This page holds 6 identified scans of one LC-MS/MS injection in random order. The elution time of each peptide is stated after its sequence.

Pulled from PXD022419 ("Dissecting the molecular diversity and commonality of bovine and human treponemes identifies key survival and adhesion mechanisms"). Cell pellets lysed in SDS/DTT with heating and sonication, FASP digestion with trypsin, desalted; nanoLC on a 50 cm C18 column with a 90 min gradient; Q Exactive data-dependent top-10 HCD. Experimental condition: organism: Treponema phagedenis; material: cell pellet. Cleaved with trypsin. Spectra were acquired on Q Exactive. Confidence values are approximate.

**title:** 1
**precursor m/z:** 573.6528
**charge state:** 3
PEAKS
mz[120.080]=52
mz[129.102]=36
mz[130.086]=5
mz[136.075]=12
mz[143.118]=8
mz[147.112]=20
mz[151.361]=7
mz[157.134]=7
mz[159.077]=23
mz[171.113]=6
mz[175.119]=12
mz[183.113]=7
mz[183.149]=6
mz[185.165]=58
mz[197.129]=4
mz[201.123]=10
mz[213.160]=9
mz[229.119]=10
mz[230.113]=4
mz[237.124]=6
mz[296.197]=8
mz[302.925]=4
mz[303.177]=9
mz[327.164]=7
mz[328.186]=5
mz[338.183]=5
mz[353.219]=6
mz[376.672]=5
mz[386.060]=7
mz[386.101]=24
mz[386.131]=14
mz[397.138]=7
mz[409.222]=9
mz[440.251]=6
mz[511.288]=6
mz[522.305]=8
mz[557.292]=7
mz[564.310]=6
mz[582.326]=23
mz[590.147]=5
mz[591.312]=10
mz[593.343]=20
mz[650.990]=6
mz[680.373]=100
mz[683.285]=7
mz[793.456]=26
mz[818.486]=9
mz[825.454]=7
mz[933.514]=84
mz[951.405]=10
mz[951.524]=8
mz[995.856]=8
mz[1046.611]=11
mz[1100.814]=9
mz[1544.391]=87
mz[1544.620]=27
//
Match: TGAPIAAVSSALSALAYR (high, 99%)
What each peak is: immonium Y (136.08), b2 (159.08), y1 (175.12), b3 (230.11), b4 (327.16), y2 (338.18), int APIA (353.22), y3 (409.22), b5 (440.25), b6 (511.29), y4 (522.31), b7-H2O (564.31), b7 (582.33), y5 (593.34), y6 (680.37), y7 (793.46), y9-H2O (933.51), y9 (951.52)
RT (min): 74.1

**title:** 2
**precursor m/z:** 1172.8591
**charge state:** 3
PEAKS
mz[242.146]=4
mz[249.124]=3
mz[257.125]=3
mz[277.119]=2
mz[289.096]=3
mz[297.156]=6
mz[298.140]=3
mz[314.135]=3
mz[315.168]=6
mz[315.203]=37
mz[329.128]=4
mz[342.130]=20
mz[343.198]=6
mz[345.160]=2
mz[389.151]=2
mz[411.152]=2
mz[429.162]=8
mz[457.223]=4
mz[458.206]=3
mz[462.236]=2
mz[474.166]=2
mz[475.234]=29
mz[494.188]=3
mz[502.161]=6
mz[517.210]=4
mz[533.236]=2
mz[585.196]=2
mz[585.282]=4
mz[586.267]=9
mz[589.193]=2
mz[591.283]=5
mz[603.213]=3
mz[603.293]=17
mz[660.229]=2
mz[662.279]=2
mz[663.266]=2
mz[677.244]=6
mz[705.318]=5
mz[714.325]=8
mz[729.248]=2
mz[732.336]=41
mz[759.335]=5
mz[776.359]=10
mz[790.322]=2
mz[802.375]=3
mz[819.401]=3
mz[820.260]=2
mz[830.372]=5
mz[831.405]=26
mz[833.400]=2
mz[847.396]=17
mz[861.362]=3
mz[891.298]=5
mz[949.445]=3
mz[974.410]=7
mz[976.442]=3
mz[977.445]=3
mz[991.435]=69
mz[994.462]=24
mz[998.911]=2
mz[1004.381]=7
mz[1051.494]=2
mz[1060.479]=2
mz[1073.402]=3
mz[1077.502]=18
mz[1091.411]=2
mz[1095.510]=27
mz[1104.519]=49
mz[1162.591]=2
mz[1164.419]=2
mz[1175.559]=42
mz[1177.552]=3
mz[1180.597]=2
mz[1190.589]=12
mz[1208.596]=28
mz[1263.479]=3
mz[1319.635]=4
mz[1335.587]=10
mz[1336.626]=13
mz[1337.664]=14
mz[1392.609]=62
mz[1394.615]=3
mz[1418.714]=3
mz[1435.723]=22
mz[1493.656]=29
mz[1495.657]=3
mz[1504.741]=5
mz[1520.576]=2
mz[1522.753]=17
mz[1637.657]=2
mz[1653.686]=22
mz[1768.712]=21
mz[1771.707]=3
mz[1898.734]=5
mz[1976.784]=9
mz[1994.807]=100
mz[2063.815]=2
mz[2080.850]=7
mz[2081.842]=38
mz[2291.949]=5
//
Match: GKEFENAAFTIQVSPEDC[+57.0215]TGC[+57.0215]ALC[+57.0215]VEQC[+57.0215]PAK (high, 99%)
What each peak is: int FT (249.12), int NAA (257.13), int EF (277.12), int QC[+57.0215] (289.10), b3-H2O (297.16), b3-NH3 (298.14), int SPE (314.14), b3 (315.17), y3 (315.20), int C[+57.0215]PA (329.13), int PED (342.13), int TIQ (343.20), int C[+57.0215]AL (345.16), int C[+57.0215]VE (389.15), int SPED (429.16), y4-H2O (457.22), y4-NH3 (458.21), b4 (462.24), y4 (475.23), int PEDC[+57.0215] (502.16), int C[+57.0215]VEQ (517.21), y5-NH3 (586.27), b5 (591.28), int PEDC[+57.0215]T (603.21), y5 (603.29), int PEDC[+57.0215]TG (660.23), b6 (705.32), y6-H2O (714.33), y6 (732.34), b7-NH3 (759.34), b7 (776.36), a8 (819.40), b8-NH3 (830.37), y7 (831.41), b8 (847.40), y8-NH3 (974.41), b9-NH3 (977.45), y8 (991.44), b9 (994.46), b10-H2O (1077.50), b10 (1095.51), y9 (1104.52), y10 (1175.56), a11 (1180.60), b11-H2O (1190.59), b11 (1208.60), b12-NH3 (1319.64), y11 (1335.59), y12 (1392.61), b13 (1435.72), y13 (1493.66), b14-H2O (1504.74), b14 (1522.75), y14 (1653.69), y15 (1768.71), y17-H2O (1976.78), y17 (1994.81), y18-H2O (2063.82), y18 (2081.84), y20-NH3 (2291.95)
RT (min): 57.7

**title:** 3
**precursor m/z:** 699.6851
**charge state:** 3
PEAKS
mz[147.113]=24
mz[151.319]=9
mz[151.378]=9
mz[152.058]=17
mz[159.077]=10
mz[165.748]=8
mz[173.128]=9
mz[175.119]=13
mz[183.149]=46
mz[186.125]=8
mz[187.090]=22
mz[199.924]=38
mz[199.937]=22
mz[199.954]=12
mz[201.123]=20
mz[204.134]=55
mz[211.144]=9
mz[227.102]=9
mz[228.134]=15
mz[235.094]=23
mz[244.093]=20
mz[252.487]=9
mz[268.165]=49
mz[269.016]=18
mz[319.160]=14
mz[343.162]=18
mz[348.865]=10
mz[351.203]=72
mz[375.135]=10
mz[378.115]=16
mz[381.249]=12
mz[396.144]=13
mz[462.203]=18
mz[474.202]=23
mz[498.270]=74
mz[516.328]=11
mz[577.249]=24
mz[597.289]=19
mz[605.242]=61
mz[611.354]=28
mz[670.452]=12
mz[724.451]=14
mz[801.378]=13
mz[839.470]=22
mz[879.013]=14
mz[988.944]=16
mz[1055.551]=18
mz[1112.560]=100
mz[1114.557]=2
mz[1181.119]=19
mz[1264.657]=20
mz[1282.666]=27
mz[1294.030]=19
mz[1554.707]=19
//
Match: MMDAGVPIGLGTDDLLFFGK (high, 99%)
What each peak is: y1 (147.11), int GT (159.08), int PI-CO (183.15), y2-H2O (186.13), y2 (204.13), int PI (211.14), int AGV (228.13), a2 (235.09), int DAG (244.09), int PIG (268.17), int DAGV (343.16), y3 (351.20), int MDAG (375.14), b3 (378.12), int PIGL (381.25), y4 (498.27), a6 (577.25), b6 (605.24), y5 (611.35), y7 (839.47), y10 (1112.56), y12-H2O (1264.66), y12 (1282.67)
RT (min): 82.8

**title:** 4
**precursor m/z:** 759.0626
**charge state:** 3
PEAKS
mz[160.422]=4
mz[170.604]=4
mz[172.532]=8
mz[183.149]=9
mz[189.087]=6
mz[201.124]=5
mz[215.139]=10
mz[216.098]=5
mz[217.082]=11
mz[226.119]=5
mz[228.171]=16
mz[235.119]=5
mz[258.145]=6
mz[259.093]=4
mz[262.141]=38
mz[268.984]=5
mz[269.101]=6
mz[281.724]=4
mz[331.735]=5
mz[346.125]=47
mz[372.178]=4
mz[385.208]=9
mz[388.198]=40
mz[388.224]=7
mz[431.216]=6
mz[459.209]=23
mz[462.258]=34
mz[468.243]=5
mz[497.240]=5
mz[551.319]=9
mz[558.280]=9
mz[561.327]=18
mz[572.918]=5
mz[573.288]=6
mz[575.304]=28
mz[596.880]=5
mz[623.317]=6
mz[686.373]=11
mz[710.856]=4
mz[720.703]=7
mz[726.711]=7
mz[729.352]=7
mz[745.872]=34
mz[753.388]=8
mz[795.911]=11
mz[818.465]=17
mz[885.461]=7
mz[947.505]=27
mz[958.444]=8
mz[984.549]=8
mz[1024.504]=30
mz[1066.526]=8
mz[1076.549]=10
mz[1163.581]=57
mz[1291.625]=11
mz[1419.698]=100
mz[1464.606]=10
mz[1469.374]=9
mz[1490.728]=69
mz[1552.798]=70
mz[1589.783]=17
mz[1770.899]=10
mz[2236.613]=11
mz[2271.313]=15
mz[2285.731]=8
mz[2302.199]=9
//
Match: VKSEEIVAGAQSEEKEVSIDK (high, 99%)
What each peak is: int SE-CO (189.09), int SI (201.12), int QS (216.10), int SE (217.08), b2 (228.17), int EK (258.15), int EE (259.09), y2 (262.14), int SEE (346.13), int EEI (372.18), int SEEI (459.21), y4 (462.26), y5 (561.33), b5 (573.29), b6 (686.37), b14 2+ (729.35), y14 2+ (745.87), p-NH3 3+ (753.39), y7 (818.47), y8 (947.51), b10 (984.55), y19 2+ (1024.50), y9 (1076.55), y10 (1163.58), y11 (1291.63), y13 (1419.70), y14 (1490.73)
RT (min): 38.1

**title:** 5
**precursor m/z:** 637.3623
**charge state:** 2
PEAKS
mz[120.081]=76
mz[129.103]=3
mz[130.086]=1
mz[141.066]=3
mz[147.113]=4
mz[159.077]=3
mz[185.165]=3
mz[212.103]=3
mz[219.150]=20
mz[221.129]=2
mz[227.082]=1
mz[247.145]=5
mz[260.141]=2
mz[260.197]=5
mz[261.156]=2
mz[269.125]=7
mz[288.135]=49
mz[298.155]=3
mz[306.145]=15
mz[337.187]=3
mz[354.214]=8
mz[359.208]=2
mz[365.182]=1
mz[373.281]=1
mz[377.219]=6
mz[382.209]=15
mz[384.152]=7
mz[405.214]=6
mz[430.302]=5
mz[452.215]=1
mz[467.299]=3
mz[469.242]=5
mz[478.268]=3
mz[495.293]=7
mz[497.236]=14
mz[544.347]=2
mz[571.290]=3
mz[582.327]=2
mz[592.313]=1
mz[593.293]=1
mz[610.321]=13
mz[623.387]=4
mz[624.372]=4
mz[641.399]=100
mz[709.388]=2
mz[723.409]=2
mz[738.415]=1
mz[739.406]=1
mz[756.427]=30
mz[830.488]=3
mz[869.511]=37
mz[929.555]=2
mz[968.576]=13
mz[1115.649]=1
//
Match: GTFVIDPNGIIK (high, 99%)
What each peak is: immonium F (120.08), y1-H2O (129.10), y1-NH3 (130.09), b2-H2O (141.07), y1 (147.11), b2 (159.08), int PN (212.10), int FV-CO (219.15), int FV (247.15), y2 (260.20), int PNG (269.13), b3-H2O (288.14), b3 (306.15), y3 (373.28), a4 (377.22), int PNGI (382.21), int DPNG (384.15), b4 (405.21), y4 (430.30), int PNGII (495.29), y5 (544.35), y6-NH3 (624.37), y6 (641.40), y7-H2O (738.42), y7-NH3 (739.41), y7 (756.43), y8 (869.51), y9 (968.58), y10 (1115.65)
RT (min): 59.2

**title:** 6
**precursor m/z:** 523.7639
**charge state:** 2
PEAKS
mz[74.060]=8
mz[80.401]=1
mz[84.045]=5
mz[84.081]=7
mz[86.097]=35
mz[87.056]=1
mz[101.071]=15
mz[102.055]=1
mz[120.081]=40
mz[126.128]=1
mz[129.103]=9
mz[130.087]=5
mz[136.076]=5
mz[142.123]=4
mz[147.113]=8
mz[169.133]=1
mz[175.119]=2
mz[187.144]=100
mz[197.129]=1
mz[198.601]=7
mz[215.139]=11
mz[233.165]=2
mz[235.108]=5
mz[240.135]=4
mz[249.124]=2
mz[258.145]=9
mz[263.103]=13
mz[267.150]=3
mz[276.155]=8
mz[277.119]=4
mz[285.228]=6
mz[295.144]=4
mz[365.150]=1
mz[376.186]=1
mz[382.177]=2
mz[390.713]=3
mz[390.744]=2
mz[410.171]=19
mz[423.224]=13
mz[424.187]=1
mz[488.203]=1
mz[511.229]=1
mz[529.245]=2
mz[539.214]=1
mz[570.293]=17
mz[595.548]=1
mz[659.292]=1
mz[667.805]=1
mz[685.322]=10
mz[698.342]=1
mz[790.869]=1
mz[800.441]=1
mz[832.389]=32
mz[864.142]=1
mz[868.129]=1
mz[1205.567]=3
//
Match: TLFDFFEK (high, 99%)
What each peak is: a1 (74.06), immonium E-H2O (84.05), immonium K-NH3 (84.08), immonium L/I (86.10), immonium E (102.06), immonium F (120.08), y1-H2O (129.10), y1-NH3 (130.09), y1 (147.11), a2 (187.14), b2-H2O (197.13), b2 (215.14), int FD-CO (235.11), int FE-CO (249.12), y2-H2O (258.15), int FD (263.10), int FF-CO (267.15), y2 (276.16), int FE (277.12), int FF (295.14), int LFD (376.19), int FDF (410.17), y3 (423.22), int FFE (424.19), int DFFE (539.21), y4 (570.29), y5 (685.32), y6 (832.39)
RT (min): 71.3